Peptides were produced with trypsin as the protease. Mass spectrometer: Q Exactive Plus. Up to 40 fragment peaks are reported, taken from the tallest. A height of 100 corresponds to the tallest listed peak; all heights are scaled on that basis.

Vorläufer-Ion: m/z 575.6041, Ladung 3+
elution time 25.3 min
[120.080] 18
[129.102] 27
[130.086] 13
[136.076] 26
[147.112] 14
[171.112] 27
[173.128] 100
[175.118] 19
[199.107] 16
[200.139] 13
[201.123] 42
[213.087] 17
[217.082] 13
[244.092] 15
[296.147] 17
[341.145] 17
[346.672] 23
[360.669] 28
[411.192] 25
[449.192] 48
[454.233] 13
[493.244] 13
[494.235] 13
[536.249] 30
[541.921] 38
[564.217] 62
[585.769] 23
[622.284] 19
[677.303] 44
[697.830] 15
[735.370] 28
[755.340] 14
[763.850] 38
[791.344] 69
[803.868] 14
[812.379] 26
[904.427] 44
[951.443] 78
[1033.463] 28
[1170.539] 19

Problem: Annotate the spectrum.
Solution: [(175.118, "y1"), (449.192, "y3"), (564.217, "y4"), (677.303, "y5"), (791.344, "y6"), (904.427, "y7"), (1033.463, "y8"), (585.769, "y9^2"), (763.850, "y12^2"), (812.379, "y13^2"), (541.921, "y13^3"), (199.107, "b2"), (346.672, "b6^2"), (411.192, "b7^2"), (697.830, "y11-NH3^2"), (755.340, "y12-NH3^2"), (803.868, "y13-NH3^2"), (171.112, "a2"), (213.087, "int(PD)"), (244.092, "int(DQ)"), (341.145, "int(PDQ)"), (494.235, "int(DQIH)")]

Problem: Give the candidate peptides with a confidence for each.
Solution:
1) TPDQIHELNLDNC[+57.0215]R	near certain, 99%